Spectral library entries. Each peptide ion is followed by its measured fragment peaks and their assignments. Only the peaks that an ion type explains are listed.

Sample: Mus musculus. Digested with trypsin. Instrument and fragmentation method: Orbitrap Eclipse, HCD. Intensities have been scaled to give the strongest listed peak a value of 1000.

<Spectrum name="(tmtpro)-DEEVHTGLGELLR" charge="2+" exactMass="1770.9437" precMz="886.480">
<mz>110.071 175.119 288.204 305.215 401.287 420.242 536.765 537.267 549.284 587.351 650.333 678.327 686.339 749.401 757.457 777.396 858.505 914.455 995.563 1094.633 1223.674 1352.718</mz>
<RelativeIntensity>282 889 196 319 610 948 202 245 382 311 302 1000 231 216 477 885 390 422 715 480 277 531</RelativeIntensity>
<ann>"imm. H" "y1" "y2" "whole tag" "y3" "b1" "b7²⁺" "b7²⁺+i" "b2" "y5" "a3" "b3" "b10²⁺" "a4" "y7" "b4" "y8" "b5" "y9" "y10" "y11" "y12"</ann>
</Spectrum>
Confidence in the match: high

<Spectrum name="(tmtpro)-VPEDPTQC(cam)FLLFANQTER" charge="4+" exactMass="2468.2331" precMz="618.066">
<mz>120.081 158.093 171.113 175.119 181.097 199.107 227.103 243.109 280.112 289.097 304.162 305.214 308.107 309.156 327.166 342.130 376.288 388.183 404.283 405.209 421.190 436.166 487.197 516.241 533.268 630.283 630.379 647.311 701.322 718.348 745.406 747.346 848.392 865.417 943.505 978.500 1091.585</mz>
<RelativeIntensity>754 43 47 180 42 57 36 40 97 33 62 192 49 65 74 150 207 34 1000 99 74 36 53 62 129 63 175 281 66 378 759 34 58 416 51 162 68</RelativeIntensity>
<ann>"imm. F" "y1-NH3" "PT-CO internal" "y1" "PT-H2O internal" "PT internal" "PE internal" "NQ internal" "C(cam)F-CO internal" "QC(cam) internal" "y2" "whole tag" "C(cam)F internal" "PTQ-H2O internal" "PTQ internal" "PED internal" "a1" "y3-NH3" "b1" "y3" "C(cam)FL internal" "QC(cam)F internal" "PTQC(cam) internal" "y4-NH3" "y4" "y5-NH3" "b3" "y5" "y6-NH3" "y6" "b4" "PTQC(cam)FL internal" "y7-NH3" "y7" "b6" "y8" "y9"</ann>
</Spectrum>
Confidence in the match: high

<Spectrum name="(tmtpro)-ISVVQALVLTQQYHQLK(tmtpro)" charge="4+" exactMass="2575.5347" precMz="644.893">
<mz>110.071 136.076 157.134 185.129 185.165 200.103 213.160 215.139 228.135 230.114 257.124 266.125 301.130 305.215 313.188 358.173 390.304 415.265 418.299 429.189 451.320 471.256 487.320 496.797 505.331 564.405 576.405 586.389 604.400 616.344 674.453 675.379 675.437 675.475 685.457 692.463 703.468 731.922 781.456 814.501 829.522 831.526 902.565 992.585</mz>
<RelativeIntensity>95 46 41 39 62 48 78 68 144 67 43 51 44 78 36 68 52 51 199 41 387 36 159 52 442 302 116 207 1000 40 37 99 84 34 89 205 549 59 45 59 188 193 179 73</RelativeIntensity>
<ann>"imm. H" "imm. Y" "AL-CO internal" "AL internal" "LV-CO internal" "QA internal" "LV internal" "LT internal" "VQ internal" "TQ internal" "QQ internal" "HQ internal" "YH internal" "whole tag" "QAL internal" "TQQ internal" "a1" "y4²⁺" "b1" "QYH internal" "y1" "LTQQ internal" "b2-H2O" "y5²⁺" "b2" "y2" "a3" "b3-H2O" "b3" "y7-NH3²⁺" "y3-H2O" "y8²⁺" "y3-NH3" "a4" "b4-H2O" "y3" "b4" "y9²⁺" "y10²⁺" "b5-NH3" "y4" "b5" "b6" "y5"</ann>
</Spectrum>
Confidence in the match: high